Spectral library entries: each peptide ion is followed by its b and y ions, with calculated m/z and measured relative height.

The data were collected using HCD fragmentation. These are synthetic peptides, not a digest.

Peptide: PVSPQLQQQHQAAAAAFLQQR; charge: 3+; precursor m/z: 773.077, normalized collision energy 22
175.12:2.7 y1
197.13:1.6 b2
284.16:32.5 b3
303.18:1.9 y2
381.21:1.6 b4
431.24:5.0 y3
509.27:2.3 b5
544.32:3.7 y4
572.30:4.2 b10^2
636.33:11.5 b11^2
656.35:4.5 y12^2
671.85:11.4 b12^2
691.39:8.6 y5
707.37:17.2 b13^2
762.43:9.7 y6
778.40:10.6 b15^2
784.41:4.2 y14^2
813.92:8.7 b16^2
833.46:9.0 y7
887.46:2.7 b17^2
904.50:7.5 y8
904.98:3.6 y16^2
944.00:4.7 b18^2
969.01:2.6 y17^2
975.54:7.1 y9
1006.53:2.2 b9
1008.03:2.2 b19^2
1017.54:100.0 y18^2
1046.57:6.1 y10

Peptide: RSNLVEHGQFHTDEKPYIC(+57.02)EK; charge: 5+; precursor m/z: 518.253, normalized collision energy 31
147.11:21.4 y1
244.14:3.1 b2
276.16:6.2 y2
285.67:3.3 b5^2
358.18:49.0 b3
405.20:26.7 y6^2
418.72:9.5 b7^2
435.89:11.1 b11^3
436.19:18.6 y3
447.23:6.6 b8^2
469.24:3.4 y7^2
469.57:4.5 b12^3
471.27:100.0 b4
507.91:18.8 b13^3
511.26:28.3 b9^2
533.77:8.9 y8^2
549.27:29.9 y4
550.93:8.9 b14^3
570.34:21.1 b5
584.61:9.2 y14^3
584.80:13.7 b10^2
591.28:7.3 y9^2
593.62:10.2 b15^3
630.29:29.3 y15^3
641.80:20.7 y10^2
653.33:46.6 b11^2
673.31:19.9 y16^3
680.33:4.9 b17^3
699.38:24.4 b6
706.33:5.5 y17^3
712.33:13.2 y5
809.39:44.5 y6
876.41:13.3 y14^2

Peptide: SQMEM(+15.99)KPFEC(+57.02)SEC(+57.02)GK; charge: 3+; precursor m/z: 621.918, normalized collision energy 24
147.11:0.5 y1
204.13:0.5 y2
216.10:35.0 b2
347.14:3.0 b3
364.16:1.8 y3
370.64:0.4 y6^2
476.18:1.1 b4
493.21:0.5 y4
557.22:1.9 y9^2
562.74:0.5 b9^2
580.24:3.2 y5
623.22:0.6 b5
694.79:8.1 y11^2
740.27:3.7 y6
750.79:4.9 b12^2
751.31:2.9 b6
759.31:20.3 y12^2
824.83:100.0 y13^2
869.31:2.1 y7
1016.38:0.5 y8
1113.43:5.2 y9
1241.53:0.4 y10

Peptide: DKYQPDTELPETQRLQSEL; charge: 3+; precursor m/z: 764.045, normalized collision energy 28
132.10:49.0 y1
244.13:15.1 b2
348.18:11.1 y3
535.25:37.9 b4
600.81:100.0 y10^2
745.42:49.4 y6
873.48:19.6 y7
907.95:15.5 b15^2
971.98:30.5 b16^2
974.53:32.8 y8
977.42:48.7 b8
1080.02:44.2 b18^2
1090.51:46.5 b9
1200.62:57.2 y10

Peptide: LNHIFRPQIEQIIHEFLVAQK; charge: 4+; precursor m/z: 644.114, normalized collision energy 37
147.11:54.9 y1
228.13:17.6 b2
275.17:25.2 y2
346.21:43.7 y3
365.19:67.2 b3
445.28:22.1 y4
478.28:15.5 b4
486.27:27.5 y8^2
558.36:12.6 y5
560.32:7.6 b9^2
580.66:19.8 b14^3
598.34:4.8 y15^3
623.68:56.0 b15^3
624.85:27.2 b10^2
625.35:18.5 b5
672.70:39.8 b16^3
688.88:100.0 b11^2
699.39:13.9 y17^3
705.43:34.9 y6
710.39:12.9 b17^3
727.90:4.6 y12^2
737.09:7.4 y18^3
745.42:52.5 b12^2
801.96:14.5 b13^2
834.47:34.9 y7
870.49:13.6 b14^2
935.01:15.6 b15^2
971.53:33.5 y8
1008.54:14.1 b16^2
1248.68:5.4 b10
1376.74:7.2 b11
1602.91:4.3 b13